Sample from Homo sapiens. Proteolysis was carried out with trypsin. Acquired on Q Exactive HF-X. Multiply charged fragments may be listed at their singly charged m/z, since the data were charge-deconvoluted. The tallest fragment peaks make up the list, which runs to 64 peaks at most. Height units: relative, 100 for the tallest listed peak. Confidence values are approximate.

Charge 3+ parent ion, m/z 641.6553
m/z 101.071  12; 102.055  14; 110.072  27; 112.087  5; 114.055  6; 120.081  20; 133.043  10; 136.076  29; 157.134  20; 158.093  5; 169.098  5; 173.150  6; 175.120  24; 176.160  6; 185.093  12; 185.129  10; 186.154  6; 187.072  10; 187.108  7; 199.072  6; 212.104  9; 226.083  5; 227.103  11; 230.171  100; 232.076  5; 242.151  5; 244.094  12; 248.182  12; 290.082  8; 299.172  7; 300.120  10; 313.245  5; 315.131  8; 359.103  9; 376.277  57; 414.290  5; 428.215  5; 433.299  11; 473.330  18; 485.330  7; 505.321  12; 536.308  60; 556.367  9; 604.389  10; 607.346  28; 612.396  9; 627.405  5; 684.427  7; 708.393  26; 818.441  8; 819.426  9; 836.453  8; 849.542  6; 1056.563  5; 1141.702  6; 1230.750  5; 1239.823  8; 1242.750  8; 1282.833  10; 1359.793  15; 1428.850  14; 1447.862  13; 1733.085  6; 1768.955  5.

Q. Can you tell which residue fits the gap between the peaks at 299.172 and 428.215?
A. The gap amounts to 129.043; the matching residue is glutamate (E) at residue mass 129.043.

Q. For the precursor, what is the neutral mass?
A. Neutral mass = 3 × (m/z − 1.00728) = 1921.944 Da.

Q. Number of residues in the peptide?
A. Peptide length = 15 residues.

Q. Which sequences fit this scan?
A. {"ALNEAC(+57.02)ESVIQTAC(+57.02)K(+229.16)": "99%"}

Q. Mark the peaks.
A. 230.17 intact tag; 536.31 y2; 376.28 y1; 607.35 y3; 708.39 y4; 157.13 a2; 102.06 imm E; 101.07 imm Q; 185.13 b2; 133.04 imm C(cam); 819.43 y5-NH3; 315.13 int(NEA); 818.44 y5-H2O; 836.45 y5; 299.17 b3; 428.22 b4